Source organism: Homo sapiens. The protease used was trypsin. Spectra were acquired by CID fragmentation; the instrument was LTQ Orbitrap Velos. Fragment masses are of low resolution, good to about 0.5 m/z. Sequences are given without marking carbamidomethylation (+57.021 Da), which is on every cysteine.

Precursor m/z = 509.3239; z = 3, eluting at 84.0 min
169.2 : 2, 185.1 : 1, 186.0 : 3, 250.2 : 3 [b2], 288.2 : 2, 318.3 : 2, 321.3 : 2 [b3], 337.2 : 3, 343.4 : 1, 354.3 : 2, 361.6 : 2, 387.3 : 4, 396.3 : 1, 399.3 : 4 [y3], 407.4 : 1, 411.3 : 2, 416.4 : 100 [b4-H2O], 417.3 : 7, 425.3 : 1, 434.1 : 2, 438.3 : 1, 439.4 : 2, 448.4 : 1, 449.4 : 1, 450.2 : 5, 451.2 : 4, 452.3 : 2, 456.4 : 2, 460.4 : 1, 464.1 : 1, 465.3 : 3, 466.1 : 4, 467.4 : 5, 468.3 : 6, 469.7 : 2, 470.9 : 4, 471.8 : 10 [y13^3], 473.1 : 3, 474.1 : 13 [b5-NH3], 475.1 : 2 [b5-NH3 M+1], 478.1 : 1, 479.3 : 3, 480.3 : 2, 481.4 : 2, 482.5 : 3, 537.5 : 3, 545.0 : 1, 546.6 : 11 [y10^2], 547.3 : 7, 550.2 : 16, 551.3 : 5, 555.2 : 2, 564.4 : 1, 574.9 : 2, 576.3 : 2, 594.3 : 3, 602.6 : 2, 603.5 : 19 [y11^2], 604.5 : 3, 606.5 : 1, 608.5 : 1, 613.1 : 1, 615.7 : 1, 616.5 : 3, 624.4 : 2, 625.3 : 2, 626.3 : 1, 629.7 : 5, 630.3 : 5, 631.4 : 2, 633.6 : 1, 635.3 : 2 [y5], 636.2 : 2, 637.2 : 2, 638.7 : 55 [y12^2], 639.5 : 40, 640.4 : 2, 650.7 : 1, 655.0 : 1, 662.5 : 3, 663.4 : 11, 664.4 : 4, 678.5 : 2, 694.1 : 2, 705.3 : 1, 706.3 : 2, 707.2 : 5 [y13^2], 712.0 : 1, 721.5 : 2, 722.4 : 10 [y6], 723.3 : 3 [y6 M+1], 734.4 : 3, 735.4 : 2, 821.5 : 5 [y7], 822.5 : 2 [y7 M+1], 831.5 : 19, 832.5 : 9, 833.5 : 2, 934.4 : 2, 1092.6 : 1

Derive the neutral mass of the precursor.
Subtract 1.00728 from the m/z and multiply the result by 3: 1524.950 Da.

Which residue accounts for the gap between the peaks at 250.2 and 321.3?
Gap of 71.1 observed, consistent with residue mass 71.0 for alanine (A).

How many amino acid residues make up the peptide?
Number of residues: 14.

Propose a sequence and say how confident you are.
LK(+8.01)ALGTLVSHVTLR(+10.01) - near certain, 99%

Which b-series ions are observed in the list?
b2 and b3.

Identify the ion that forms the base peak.
The peak at m/z 416.4 is the ion b4-H2O, which here means the first 4 residues (LKAL), charge 1+ after loss of water.

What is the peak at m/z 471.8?
The identity of the m/z 471.8 peak is y13^3: the last 13 residues (KALGTLVSHVTLR), charge 3+.

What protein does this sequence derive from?
Stalled ribosome sensor GCN1 (GCN1, Q92616), residues 913 to 926.